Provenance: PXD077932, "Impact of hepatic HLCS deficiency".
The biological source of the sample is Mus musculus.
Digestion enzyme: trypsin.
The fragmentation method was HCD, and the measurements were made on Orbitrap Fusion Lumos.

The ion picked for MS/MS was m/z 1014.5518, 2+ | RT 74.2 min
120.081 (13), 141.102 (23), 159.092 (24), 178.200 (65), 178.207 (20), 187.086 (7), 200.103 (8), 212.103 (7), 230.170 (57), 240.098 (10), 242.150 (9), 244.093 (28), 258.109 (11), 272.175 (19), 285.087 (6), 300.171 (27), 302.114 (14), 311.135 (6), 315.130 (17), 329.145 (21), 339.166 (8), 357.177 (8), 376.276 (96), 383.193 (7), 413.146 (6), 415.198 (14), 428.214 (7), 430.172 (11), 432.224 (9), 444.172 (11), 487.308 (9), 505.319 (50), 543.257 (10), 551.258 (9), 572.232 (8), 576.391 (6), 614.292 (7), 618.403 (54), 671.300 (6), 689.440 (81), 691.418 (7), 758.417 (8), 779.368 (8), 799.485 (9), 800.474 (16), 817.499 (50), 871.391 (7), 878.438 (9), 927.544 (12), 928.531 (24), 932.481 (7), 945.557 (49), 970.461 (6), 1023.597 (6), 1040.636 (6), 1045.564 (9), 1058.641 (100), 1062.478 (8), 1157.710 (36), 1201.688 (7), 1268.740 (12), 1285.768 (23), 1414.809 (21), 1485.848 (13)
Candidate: LWDQAEQVLQQALEK(tmt), confident, 99%
Mods: a TMT 6/10/11-plex tag on K15; Elemental formula: C88[13C]4H147N22[15N]O28; Monoisotopic mass: 2027.0890 Da; Bonds covered: 13 of 14; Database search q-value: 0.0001; Taxon: Mus musculus; Order taken from the database: L1-W2
Explained peaks: 159.092 imm W, 200.103 internal QA, 230.170 whole tag, 240.098 internal EQ-H2O, 242.150 internal LQ, 244.093 internal DQ, 258.109 internal EQ, 272.175 a2, 300.171 b2, 302.114 internal WD, 311.135 internal QAE-H2O, 315.130 internal DQA, 329.145 internal QAE, 339.166 internal EQV-H2O, 357.177 internal EQV, 376.276 y1, 415.198 b3, 428.214 internal AEQV, 430.172 internal WDQ, 444.172 internal DQAE, 487.308 y2-H2O, 505.319 y2, 543.257 b4, 614.292 b5, 618.403 y3, 689.440 y4, 799.485 y5-H2O, 800.474 y5-NH3, 817.499 y5, 871.391 b7, 927.544 y6-H2O, 928.531 y6-NH3, 945.557 y6, 970.461 b8, 1040.636 y7-H2O, 1058.641 y7, 1157.710 y8, 1268.740 y9-NH3, 1285.768 y9, 1414.809 y10, 1485.848 y11